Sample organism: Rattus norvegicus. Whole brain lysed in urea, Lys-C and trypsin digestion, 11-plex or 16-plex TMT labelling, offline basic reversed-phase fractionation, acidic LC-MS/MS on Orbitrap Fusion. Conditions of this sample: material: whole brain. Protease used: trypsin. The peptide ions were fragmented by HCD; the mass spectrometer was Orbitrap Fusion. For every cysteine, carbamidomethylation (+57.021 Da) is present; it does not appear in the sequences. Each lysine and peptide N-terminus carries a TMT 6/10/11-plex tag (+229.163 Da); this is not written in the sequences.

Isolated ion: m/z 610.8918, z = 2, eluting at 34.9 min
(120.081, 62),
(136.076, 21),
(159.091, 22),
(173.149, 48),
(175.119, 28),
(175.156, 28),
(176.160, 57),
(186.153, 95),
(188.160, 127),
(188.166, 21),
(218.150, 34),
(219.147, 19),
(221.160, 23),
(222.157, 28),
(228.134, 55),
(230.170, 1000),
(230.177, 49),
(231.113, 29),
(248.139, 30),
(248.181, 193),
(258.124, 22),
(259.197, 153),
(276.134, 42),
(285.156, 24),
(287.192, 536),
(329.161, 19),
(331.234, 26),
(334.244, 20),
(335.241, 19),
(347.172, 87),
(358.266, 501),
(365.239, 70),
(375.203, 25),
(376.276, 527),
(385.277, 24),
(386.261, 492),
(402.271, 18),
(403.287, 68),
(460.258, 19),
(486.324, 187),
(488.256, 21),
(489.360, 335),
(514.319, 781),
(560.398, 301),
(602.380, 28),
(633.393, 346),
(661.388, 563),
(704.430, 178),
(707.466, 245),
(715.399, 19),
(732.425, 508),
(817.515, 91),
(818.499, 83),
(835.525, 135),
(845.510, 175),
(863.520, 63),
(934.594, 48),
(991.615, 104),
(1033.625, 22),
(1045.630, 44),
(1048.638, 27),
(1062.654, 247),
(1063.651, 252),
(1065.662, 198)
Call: GVQFALK
Confidence: 99%
PTMs: only the fixed ones
Chemical formula: C52[13C]8H99N11[15N]2O13
Monoisotopic mass: 1219.7694 Da
Bonds covered: 6 of 6
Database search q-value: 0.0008
From protein: Phosphatidylglycerophosphatase and protein-tyrosine phosphatase 1 (Ptpmt1, P0C089)
Residues: 114-120
Organism: Rattus norvegicus
Residues whose order the peaks leave open: none
Peak assignments: 376.276: y1; 489.360: y2; 560.398: y3; 707.466: y4; 835.525: y5; 934.594: y6; 287.192: b1; 386.261: b2; 514.319: b3; 661.388: b4; 732.425: b5; 845.510: b6; 818.499: y5-NH3; 715.399: b5-NH3; 259.197: a1; 358.266: a2; 486.324: a3; 633.393: a4; 704.430: a5; 817.515: a6; 602.380: precursor-NH3^2; 228.134: int VQ; 248.139: int QF-CO; 276.134: int QF; 347.172: int QFA; 375.203: int VQF; 460.258: int QFAL; 120.081: immonium F; 230.170: whole tag